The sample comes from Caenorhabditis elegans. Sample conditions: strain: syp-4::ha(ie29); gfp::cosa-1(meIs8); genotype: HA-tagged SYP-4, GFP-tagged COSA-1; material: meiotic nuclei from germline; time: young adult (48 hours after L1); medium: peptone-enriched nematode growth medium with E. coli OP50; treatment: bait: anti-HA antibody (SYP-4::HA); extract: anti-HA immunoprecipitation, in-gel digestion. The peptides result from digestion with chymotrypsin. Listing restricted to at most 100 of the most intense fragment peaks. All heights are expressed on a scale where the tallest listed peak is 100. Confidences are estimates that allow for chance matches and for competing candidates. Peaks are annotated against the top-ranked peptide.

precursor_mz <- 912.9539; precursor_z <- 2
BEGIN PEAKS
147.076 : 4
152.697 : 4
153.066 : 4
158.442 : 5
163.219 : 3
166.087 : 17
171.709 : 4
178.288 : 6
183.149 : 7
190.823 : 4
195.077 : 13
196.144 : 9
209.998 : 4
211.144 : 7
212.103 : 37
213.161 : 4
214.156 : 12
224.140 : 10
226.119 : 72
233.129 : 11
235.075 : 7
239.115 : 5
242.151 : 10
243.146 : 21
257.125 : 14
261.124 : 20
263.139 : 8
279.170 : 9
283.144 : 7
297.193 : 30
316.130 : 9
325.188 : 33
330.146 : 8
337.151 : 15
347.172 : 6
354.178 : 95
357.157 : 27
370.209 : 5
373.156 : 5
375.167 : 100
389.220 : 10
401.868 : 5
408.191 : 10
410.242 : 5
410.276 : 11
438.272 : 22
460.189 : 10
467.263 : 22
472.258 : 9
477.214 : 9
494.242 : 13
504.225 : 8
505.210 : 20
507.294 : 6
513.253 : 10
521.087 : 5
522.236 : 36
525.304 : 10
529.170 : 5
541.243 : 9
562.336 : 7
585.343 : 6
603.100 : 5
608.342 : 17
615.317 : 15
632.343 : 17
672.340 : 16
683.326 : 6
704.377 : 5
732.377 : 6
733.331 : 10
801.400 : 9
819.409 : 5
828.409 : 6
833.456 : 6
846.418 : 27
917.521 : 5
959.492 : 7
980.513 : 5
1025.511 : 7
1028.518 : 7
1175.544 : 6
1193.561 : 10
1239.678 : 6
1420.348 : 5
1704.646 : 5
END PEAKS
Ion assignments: y1 at 166.087, b2-NH3 at 195.077, b2 at 212.103, y2 at 279.170, int(PGGI) at 325.188, a3 at 347.172, int(PQQ) at 354.178, b3-H2O at 357.157, int(QQL) at 370.209, int(M(+15.99)PQ) at 373.156, b3 at 375.167, y3-H2O at 389.220, int(PYF) at 408.191, int(PGGII) at 438.272, int(SM(+15.99)PQ) at 460.189, int(PQQL) at 467.263, a4 at 494.242, b4-H2O at 504.225, b4-NH3 at 505.210, b4 at 522.236, int(PGGIIS) at 525.304, y5-NH3 at 615.317, y5 at 632.343, b7 at 733.331, b8-H2O at 828.409, b8 at 846.418, b9 at 959.492, b10-H2O at 1028.518, b11 at 1193.561, y12-CH4SO at 1239.678
Assignment: NPYFPGGIISM(+15.99)PQQLF 99%
Modified residues: oxidation on M11 | Formula: C86H125N19O23S | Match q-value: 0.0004 | Protein: Cytochrome c domain-containing protein (cyc-1, Q18853) | Protein positions: 186-201 | Order taken from the database: N1-P2, P5-G7, S10-M11, P12-Q14